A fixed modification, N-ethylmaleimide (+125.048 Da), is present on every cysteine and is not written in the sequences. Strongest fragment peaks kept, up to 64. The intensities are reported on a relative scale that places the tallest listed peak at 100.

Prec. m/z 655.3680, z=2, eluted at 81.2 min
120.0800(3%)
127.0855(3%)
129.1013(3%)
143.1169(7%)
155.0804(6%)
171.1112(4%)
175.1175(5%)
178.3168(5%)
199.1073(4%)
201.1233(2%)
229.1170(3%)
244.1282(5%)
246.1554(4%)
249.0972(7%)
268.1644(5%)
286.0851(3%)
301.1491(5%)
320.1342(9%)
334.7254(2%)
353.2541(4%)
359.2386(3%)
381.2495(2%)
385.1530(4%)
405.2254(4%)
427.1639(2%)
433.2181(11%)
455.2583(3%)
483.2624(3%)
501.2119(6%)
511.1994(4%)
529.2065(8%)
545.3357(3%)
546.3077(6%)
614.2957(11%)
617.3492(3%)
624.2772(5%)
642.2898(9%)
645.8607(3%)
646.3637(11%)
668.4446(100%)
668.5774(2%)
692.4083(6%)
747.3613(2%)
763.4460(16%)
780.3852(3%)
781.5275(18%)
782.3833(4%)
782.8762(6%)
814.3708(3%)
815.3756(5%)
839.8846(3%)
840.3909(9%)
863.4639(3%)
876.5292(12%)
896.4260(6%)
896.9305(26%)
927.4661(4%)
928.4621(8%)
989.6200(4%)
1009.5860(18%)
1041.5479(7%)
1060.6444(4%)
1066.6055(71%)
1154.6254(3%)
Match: SGVGCIPVLIAR
Confidence: 0.99
Also possible: none
Theoretical neutral mass: 1308.7224 Da
Mass error: -0.7 ppm
Bonds covered: 7 of 11
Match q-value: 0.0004
Precursor neutral mass: 1308.721 Da
Stretches of unproven order: S1-V3, P7-L9
Fragment ions:
mz,ion
175.1175,y1
244.1282,b3
246.1554,y2
286.0851,internal-GC
301.1491,b4
334.7254,y6++
359.2386,y3
385.1530,internal-VGC
501.2119,a5
511.1994,b5-H2O
529.2065,b5
614.2957,a6
624.2772,b6-H2O
642.2898,b6
646.3637,parent-H2O++
668.4446,y6
781.5275,y7
1009.5860,y8
1066.6055,y9

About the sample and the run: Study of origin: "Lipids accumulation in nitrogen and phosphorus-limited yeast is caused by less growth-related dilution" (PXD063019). The study's record names Yarrowia lipolytica and Rhodotorula toruloides. Sample conditions: strain: IFO0880; material: cells; method: label-free data-dependent acquisition, Orbitrap Fusion Lumos. Cleavage enzyme: trypsin. MS/MS fragmentation: HCD.